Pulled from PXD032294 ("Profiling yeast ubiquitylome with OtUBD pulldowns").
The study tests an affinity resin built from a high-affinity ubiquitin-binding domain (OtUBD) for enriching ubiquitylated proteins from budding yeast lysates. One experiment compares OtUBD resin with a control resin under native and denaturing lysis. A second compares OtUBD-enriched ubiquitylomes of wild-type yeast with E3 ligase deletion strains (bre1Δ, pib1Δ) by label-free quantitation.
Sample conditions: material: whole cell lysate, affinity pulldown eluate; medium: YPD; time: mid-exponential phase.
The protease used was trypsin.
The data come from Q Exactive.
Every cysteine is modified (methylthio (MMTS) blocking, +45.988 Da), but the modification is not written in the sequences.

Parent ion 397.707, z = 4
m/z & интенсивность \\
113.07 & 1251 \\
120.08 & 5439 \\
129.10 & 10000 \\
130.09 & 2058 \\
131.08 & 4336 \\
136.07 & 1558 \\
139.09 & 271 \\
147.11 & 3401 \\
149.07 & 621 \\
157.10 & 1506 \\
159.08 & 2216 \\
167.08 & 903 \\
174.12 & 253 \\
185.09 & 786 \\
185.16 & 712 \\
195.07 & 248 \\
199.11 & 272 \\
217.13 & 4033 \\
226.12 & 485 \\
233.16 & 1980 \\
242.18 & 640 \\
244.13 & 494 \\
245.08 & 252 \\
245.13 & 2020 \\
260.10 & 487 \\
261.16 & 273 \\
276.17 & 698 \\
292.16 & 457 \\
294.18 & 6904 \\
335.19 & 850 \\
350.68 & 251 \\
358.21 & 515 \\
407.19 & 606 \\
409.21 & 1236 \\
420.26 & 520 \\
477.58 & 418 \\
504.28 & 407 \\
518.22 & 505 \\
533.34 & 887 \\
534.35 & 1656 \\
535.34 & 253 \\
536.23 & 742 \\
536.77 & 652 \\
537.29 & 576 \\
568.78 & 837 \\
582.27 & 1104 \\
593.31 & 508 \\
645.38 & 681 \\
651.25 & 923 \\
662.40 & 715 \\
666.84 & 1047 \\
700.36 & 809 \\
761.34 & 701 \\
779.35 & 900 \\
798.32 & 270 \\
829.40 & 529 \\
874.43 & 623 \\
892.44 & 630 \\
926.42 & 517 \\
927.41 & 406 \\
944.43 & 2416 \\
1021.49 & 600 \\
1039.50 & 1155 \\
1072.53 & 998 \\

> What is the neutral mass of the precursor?
It is 1586.799 Da, since (m/z − 1.00728) × 4 gives that value.

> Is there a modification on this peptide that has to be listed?
No modification to report.

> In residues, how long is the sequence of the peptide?
Residue count: 13.

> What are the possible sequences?
ASPFLKDEYKDFK, firm

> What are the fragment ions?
[(120.08, "Imm-F"), (129.10, "y1-18"), (130.09, "y1-17"), (131.08, "a2"), (136.07, "Imm-Y"), (147.11, "y1"), (157.10, "int SP-28"), (159.08, "b2"), (167.08, "int SP-18"), (185.09, "int SP"), (217.13, "int PF-28"), (233.16, "int FL-28"), (242.18, "int LK"), (244.13, "int KD"), (245.08, "int DE"), (245.13, "int PF"), (261.16, "int FL"), (276.17, "y2-18"), (292.16, "int YK"), (294.18, "y2"), (350.68, "y5^2"), (358.21, "int PFL"), (407.19, "int YKD"), (409.21, "y3"), (504.28, "int FLKD"), (536.23, "int KDEY"), (536.77, "y8^2"), (593.31, "y9^2"), (666.84, "y10^2"), (700.36, "y5"), (829.40, "y6"), (926.42, "y7-18"), (927.41, "y7-17"), (944.43, "y7"), (1072.53, "y8")]

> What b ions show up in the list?
b2.

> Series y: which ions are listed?
y1, y2, y3, y5, y6, y7, y8, y9 and y10.

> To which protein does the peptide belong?
Elongation factor 1-gamma 1 (CAM1, P29547), residues 197 to 209.

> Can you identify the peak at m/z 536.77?
The peak at m/z 536.77 is y8^2: the last 8 residues (KDEYKDFK), charge 2+.